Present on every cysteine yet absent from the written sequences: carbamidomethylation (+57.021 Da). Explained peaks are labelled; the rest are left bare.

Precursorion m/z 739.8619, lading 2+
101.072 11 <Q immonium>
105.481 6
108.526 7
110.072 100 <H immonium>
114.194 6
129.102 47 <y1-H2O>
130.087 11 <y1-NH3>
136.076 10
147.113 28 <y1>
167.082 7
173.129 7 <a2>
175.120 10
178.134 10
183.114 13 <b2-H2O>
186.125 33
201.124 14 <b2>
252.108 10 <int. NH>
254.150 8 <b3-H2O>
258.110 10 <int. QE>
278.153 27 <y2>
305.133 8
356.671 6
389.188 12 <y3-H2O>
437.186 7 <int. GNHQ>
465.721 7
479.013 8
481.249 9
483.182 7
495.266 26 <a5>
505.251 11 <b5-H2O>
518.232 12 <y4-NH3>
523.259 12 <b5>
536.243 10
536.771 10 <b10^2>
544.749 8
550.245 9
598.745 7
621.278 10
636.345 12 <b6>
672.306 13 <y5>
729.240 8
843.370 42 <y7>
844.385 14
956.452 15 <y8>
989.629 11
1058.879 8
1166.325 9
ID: LSANHLGNHQEMK (confidence 99%)
Chemical formula: C61H99N21O20S
Precursor error: -0.2 ppm
Matched intensity: 67%
Cleavages seen: 7 of 12
From protein: NADP-dependent alcohol dehydrogenase C (NCU04823, V5IN22)
Residues: 388-400

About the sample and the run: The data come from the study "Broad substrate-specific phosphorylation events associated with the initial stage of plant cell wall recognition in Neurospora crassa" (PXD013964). Species of origin: Neurospora crassa. Proteolysis was carried out with trypsin. MS instrument: Q Exactive.